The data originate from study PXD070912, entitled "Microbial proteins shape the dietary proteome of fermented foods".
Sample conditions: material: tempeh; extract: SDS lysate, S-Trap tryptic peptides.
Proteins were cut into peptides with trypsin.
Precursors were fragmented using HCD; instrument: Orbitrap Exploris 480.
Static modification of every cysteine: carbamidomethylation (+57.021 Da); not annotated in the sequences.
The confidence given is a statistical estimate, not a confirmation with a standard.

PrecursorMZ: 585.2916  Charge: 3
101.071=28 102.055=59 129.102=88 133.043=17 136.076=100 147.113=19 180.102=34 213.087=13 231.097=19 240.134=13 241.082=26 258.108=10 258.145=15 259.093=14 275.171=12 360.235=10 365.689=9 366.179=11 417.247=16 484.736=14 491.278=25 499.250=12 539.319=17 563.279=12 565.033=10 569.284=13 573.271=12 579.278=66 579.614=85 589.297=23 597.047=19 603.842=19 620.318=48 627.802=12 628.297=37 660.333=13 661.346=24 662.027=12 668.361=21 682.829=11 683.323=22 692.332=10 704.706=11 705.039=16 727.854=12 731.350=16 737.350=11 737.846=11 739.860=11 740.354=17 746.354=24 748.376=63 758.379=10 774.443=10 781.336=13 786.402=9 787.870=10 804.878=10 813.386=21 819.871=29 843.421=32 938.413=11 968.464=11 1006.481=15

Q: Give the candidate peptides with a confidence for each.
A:
1) KEQLGTEGYQEMGRK - almost certain

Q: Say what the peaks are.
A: 101.071 [imm Q], 102.055 [imm E], 129.102 [y(1)-H2O+], 136.076 [imm Y], 147.113 [y(1)+], 213.087 [TE-H2O internal], 231.097 [TE internal], 240.134 [b(2)-H2O+], 258.108 [EQ internal], 258.145 [b(2)+], 360.235 [y(3)+], 365.689 [y(6)-H2O++], 366.179 [y(6)-NH3++], 484.736 [y(8)++], 491.278 [y(4)+], 579.614 [precursor-NH3+++], 620.318 [y(5)+], 628.297 [y(11)++], 731.350 [y(6)-NH3+], 739.860 [y(13)-H2O++], 740.354 [y(13)-NH3++], 748.376 [y(6)+], 786.402 [b(7)+], 804.878 [y(14)-NH3++], 813.386 [y(14)++], 843.421 [b(8)+], 968.464 [y(8)+], 1006.481 [b(9)+]
Probable second peptide in the scan: TKDYASDTAQTSKDYAGDAAQK/4 at m/z 584.52, with 275.171 [y(2)+], 417.247 [y(4)+], 579.278 [b(5)+], 589.297 [y(6)+], 660.333 [y(7)+], 781.336 [b(7)+]